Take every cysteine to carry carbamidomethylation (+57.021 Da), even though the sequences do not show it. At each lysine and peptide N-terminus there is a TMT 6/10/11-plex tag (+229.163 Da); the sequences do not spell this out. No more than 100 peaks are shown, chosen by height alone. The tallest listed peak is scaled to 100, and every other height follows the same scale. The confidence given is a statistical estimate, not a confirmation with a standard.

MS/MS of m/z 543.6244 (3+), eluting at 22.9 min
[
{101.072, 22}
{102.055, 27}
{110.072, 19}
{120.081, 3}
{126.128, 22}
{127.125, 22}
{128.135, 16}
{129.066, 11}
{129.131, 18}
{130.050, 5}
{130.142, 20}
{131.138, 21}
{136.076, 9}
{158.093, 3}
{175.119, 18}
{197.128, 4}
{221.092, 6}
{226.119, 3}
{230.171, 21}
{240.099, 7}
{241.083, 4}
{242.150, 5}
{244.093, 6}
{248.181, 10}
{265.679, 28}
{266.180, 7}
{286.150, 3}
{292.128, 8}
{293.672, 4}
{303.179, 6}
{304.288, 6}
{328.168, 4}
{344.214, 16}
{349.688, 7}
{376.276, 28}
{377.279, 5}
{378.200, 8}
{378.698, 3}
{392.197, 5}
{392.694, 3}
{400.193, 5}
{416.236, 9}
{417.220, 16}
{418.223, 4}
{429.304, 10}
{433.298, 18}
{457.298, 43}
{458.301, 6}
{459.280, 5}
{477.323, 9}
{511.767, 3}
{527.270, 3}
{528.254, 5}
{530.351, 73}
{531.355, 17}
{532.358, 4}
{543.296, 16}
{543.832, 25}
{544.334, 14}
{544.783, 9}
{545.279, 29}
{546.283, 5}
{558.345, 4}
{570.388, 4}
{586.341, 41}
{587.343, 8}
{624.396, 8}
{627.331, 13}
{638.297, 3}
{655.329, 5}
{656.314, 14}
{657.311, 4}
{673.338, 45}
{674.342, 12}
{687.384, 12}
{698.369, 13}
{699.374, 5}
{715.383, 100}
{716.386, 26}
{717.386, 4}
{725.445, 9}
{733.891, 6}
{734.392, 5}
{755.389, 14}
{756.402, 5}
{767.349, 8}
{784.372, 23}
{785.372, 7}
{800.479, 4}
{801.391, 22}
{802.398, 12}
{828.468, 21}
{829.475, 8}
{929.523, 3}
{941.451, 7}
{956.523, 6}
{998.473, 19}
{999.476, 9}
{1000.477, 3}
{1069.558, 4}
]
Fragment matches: [(175.119, "y(1)"), (303.179, "y(2)"), (417.220, "y(3)"), (545.279, "y(4)"), (673.338, "y(5)"), (801.391, "y(6)"), (344.214, "b(1)"), (457.298, "b(2)"), (586.341, "b(3)"), (715.383, "b(4)"), (828.468, "b(5)"), (956.523, "b(6)"), (158.093, "y(1)-NH3"), (286.150, "y(2)-NH3"), (400.193, "y(3)-NH3"), (527.270, "y(4)-H2O"), (528.254, "y(4)-NH3"), (656.314, "y(5)-NH3"), (784.372, "y(6)-NH3"), (392.694, "y(6)-NH3++"), (429.304, "a(2)"), (558.345, "a(3)"), (687.384, "a(4)"), (242.150, "LQ internal"), (101.072, "Q immonium"), (102.055, "E immonium"), (230.171, "cleaved tag"), (126.128, "reporter ion"), (127.125, "reporter ion"), (128.135, "reporter ion"), (129.131, "reporter ion"), (130.142, "reporter ion"), (131.138, "reporter ion"), (418.223, "y(3) 13C"), (458.301, "b(2) 13C"), (546.283, "y(4) 13C"), (587.343, "b(3) 13C"), (674.342, "y(5) 13C"), (716.386, "b(4) 13C"), (717.386, "b(4) 13C2"), (785.372, "y(6)-NH3 13C"), (802.398, "y(6) 13C"), (829.475, "b(5) 13C")]
Match: NIEELQQQNQR
Match probability: 99%
PTMs: only the fixed ones; Calculated monoisotopic mass: 1627.8481 Da; Precursor error: +2.0 ppm; Intensity explained: 57%; Cleavages seen: 10 of 10; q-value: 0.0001; Protein's organism: Rattus norvegicus
Likely also present: GEPGGAGADGVPGK, charge 3, m/z 542.97; its peaks: y(1) 376.276, b(2) 416.236, y(2) 433.298, y(3) 530.351, b(5) 627.331, b(6) 698.369, b(7) 755.389, y(8) 929.523, b(9) 941.451, b(10) 998.473

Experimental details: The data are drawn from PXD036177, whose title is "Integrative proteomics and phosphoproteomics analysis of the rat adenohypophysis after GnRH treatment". Source organism: Rattus norvegicus. Protease used: trypsin. How were the spectra acquired? On Q Exactive HF, using HCD.